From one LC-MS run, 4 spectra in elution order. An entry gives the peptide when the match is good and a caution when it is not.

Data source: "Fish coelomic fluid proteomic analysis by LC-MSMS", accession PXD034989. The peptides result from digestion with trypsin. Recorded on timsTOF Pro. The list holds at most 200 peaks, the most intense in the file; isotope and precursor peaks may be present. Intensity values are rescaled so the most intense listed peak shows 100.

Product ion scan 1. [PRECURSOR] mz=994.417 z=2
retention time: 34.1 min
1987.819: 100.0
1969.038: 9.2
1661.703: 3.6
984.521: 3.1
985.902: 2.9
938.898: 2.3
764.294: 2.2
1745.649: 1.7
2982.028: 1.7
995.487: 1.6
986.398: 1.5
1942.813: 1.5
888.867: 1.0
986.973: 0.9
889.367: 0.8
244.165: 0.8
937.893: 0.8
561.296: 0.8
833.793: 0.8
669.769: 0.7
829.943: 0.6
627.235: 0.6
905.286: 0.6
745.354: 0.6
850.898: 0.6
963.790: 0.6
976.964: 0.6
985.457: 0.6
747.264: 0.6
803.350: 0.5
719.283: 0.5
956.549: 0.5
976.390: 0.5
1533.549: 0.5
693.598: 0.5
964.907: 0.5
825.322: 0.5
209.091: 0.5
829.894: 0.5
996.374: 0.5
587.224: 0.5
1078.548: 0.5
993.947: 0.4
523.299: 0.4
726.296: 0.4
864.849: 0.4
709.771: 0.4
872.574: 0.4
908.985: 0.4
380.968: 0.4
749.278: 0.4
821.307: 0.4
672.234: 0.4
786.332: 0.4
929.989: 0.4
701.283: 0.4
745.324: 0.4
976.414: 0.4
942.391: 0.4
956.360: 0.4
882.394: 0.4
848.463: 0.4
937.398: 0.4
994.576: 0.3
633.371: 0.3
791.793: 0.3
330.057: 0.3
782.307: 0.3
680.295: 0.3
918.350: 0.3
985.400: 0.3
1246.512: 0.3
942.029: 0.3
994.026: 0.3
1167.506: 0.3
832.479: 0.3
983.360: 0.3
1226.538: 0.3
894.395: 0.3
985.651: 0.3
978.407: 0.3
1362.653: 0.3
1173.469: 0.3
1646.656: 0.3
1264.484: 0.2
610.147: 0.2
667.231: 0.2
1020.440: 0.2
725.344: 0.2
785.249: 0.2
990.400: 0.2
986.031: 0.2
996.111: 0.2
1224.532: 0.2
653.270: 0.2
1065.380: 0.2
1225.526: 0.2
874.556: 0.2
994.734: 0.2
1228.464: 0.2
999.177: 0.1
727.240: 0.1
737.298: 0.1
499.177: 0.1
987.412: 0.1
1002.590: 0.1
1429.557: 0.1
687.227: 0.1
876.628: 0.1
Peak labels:
244.165,y2
561.296,y5
1167.506,y9
1224.532,y10
745.324,y12++
1661.703,y14
888.867,y15++
937.398,y16++
499.177,b5
627.235,b6
764.294,b7
821.307,b8
1264.484,b11
747.264,b7-NH3
985.400,precursor-H2O++
985.902,precursor-NH3++
1987.819,precursor
889.367,y15++ isotope
937.893,y16++ isotope
986.398,precursor-NH3++ isotope
1225.526,y10 isotope
Candidate peptides:
* NPDGDQHGPWC(cam)YTTDPK, uncertain
Precursor neutral mass: 1986.819 Da

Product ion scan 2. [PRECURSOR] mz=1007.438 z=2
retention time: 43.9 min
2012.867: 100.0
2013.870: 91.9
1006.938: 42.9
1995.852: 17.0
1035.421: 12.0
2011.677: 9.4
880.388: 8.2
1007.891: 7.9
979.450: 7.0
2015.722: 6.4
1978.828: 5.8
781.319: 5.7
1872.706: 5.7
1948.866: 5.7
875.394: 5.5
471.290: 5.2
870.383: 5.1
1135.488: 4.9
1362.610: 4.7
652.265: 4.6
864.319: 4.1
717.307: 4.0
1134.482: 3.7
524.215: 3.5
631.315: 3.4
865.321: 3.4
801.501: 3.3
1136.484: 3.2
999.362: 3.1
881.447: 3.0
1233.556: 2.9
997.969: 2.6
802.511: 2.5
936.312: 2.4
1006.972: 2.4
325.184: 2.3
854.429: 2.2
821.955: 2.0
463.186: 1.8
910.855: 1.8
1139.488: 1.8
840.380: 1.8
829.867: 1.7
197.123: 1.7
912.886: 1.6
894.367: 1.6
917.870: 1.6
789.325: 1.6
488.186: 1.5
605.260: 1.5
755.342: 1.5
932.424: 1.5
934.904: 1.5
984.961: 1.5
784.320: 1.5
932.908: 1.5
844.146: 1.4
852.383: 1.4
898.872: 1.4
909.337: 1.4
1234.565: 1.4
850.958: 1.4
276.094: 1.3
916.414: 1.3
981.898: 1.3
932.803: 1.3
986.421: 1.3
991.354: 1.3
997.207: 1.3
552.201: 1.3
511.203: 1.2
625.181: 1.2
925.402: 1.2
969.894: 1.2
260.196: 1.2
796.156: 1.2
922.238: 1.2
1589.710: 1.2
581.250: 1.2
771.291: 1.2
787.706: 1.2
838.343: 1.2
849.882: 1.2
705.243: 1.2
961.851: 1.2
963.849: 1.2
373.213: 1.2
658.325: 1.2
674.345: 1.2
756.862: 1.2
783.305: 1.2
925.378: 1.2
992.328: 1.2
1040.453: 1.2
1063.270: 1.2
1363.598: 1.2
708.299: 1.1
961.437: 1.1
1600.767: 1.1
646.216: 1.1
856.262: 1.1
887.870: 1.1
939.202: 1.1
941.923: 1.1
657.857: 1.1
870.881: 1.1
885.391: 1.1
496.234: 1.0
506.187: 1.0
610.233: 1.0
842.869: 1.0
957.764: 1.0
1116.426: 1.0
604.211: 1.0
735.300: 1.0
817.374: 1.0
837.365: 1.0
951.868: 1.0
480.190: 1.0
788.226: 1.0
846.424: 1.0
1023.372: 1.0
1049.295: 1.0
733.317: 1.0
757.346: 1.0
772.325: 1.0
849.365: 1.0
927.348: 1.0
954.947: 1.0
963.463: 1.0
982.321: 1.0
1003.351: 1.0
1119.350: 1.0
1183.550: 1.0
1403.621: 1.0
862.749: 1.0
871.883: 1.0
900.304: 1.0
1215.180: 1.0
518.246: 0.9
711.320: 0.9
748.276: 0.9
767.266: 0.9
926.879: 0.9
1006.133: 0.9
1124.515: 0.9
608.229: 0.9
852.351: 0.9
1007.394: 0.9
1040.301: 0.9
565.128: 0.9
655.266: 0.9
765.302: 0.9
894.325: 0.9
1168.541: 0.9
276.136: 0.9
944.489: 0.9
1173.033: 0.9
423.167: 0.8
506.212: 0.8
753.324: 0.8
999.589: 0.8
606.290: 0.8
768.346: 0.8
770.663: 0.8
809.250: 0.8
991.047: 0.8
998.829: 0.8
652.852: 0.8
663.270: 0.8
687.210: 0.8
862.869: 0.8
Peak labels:
260.196,y2
471.290,y4
631.315,y5
875.394,y7
1035.421,y8
1134.482,y9
1233.556,y10
1362.610,y11
276.136,b2
423.167,b3
524.215,b4
652.265,b5
781.319,b6
880.388,b7
979.450,b8
1139.488,b9
925.402,y15-NH3++
506.212,b4-H2O
961.437,b8-H2O
753.324,a6
852.383,a7
2013.870,precursor
325.184,internal-PNI
506.187,internal-M(ox)TQE
1135.488,y9 isotope
1136.484,y9 2nd isotope
1234.565,y10 isotope
Candidate peptides:
* FQM(ox)TQEVVC(cam)DEC(cam)PNIK, secure
Explained intensity: 32%
Cleavages seen: 11 of 15
Precursor neutral mass: 2012.861 Da

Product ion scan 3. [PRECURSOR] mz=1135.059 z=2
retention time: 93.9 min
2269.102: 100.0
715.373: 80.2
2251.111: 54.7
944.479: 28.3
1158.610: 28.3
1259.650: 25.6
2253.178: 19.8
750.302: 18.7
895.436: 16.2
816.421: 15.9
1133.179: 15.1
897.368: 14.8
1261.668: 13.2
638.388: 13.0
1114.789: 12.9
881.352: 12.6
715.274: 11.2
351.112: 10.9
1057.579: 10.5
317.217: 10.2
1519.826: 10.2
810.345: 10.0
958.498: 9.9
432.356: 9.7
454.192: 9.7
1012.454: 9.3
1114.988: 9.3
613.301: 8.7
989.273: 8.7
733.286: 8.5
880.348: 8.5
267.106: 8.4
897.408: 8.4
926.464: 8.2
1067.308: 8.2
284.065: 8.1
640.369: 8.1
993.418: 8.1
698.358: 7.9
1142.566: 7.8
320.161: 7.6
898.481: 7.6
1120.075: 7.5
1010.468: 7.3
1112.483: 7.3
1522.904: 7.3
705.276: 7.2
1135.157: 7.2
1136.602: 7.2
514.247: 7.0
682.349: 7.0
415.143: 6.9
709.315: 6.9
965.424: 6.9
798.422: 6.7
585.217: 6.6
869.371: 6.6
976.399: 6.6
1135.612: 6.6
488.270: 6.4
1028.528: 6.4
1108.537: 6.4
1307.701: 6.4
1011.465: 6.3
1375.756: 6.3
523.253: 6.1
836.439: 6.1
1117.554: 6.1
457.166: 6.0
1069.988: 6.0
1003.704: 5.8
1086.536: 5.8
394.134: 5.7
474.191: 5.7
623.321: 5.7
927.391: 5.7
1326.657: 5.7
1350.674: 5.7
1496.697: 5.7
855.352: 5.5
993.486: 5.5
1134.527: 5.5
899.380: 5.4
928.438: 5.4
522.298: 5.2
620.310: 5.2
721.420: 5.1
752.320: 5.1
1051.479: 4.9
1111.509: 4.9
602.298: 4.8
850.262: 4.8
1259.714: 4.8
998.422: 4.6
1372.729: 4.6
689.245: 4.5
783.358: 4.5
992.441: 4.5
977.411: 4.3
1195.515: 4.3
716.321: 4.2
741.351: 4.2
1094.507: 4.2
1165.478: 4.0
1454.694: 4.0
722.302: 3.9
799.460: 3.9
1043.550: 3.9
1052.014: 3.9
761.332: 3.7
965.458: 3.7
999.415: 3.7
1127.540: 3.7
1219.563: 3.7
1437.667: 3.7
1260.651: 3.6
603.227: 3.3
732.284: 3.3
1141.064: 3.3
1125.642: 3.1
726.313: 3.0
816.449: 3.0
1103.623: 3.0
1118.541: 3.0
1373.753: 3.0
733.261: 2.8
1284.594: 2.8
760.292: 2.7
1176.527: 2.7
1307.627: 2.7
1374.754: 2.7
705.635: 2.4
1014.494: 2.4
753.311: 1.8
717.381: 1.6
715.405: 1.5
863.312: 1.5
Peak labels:
715.373,y6
816.421,y7
944.479,y8
1057.579,y9
1158.610,y10
1259.650,y11
1372.729,y12
1519.826,y13
603.227,b6
750.302,b7
897.368,b8
1010.468,b9
1111.509,b10
698.358,y6-NH3
798.422,y7-H2O
926.464,y8-H2O
457.166,b5-H2O
585.217,b6-H2O
732.284,b7-H2O
733.286,b7-NH3
880.348,b8-NH3
992.441,b9-H2O
993.418,b9-NH3
1195.515,b11-NH3
1307.627,b12-H2O
869.371,a8
2269.102,precursor
1011.465,b9 isotope
1260.651,y11 isotope
Candidate peptides:
* DTNGSQFFITTIQTPWLDGK, probable
Explained intensity: 38%
Cleavages seen: 9 of 19
Precursor neutral mass: 2268.103 Da

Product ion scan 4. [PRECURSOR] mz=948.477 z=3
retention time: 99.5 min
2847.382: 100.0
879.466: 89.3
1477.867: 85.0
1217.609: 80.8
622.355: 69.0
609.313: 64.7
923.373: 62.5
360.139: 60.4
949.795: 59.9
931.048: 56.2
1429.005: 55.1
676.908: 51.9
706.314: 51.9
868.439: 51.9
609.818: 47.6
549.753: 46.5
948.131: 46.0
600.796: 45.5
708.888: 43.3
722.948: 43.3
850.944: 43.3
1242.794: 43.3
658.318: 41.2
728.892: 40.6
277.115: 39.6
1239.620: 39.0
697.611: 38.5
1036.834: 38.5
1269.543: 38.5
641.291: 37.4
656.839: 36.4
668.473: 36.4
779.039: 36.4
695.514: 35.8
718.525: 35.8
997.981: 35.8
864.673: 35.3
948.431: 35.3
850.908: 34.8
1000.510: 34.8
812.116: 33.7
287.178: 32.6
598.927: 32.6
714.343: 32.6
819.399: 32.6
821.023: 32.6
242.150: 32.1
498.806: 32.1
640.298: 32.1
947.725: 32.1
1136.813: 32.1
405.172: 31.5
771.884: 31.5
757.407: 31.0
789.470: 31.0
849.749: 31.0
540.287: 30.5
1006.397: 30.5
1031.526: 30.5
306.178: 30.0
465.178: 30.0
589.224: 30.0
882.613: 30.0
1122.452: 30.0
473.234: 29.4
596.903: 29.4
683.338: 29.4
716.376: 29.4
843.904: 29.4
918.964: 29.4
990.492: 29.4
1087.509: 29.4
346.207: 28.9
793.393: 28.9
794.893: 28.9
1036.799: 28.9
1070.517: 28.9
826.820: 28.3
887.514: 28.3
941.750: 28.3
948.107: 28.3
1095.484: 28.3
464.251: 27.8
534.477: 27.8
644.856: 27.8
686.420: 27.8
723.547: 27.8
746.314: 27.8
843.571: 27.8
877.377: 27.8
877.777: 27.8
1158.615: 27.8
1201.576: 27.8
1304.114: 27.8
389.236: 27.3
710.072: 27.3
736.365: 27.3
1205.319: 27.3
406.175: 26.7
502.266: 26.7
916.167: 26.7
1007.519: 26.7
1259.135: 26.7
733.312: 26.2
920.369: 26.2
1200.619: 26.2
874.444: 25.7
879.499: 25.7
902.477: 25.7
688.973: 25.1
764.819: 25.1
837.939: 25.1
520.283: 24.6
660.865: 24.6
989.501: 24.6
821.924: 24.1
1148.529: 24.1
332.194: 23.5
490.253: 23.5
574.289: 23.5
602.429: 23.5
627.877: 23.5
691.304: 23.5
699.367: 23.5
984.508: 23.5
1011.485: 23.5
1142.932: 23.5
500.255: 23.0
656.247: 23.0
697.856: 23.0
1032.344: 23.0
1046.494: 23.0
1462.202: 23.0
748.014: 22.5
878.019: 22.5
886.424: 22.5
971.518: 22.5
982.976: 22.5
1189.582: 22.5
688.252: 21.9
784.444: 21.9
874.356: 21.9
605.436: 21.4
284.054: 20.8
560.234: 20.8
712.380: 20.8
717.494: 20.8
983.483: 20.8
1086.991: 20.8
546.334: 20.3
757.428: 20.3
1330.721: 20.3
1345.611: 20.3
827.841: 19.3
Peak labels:
389.236,y3
520.283,y4
683.338,y5
879.466,y7
1007.519,y8
886.424,b8
1217.609,b11
502.266,y4-H2O
989.501,y8-H2O
990.492,y8-NH3
640.298,b6-NH3
Candidate peptides:
* LSDNNIQTIFAITEEFQPVYMELK, uncertain
Precursor neutral mass: 2842.409 Da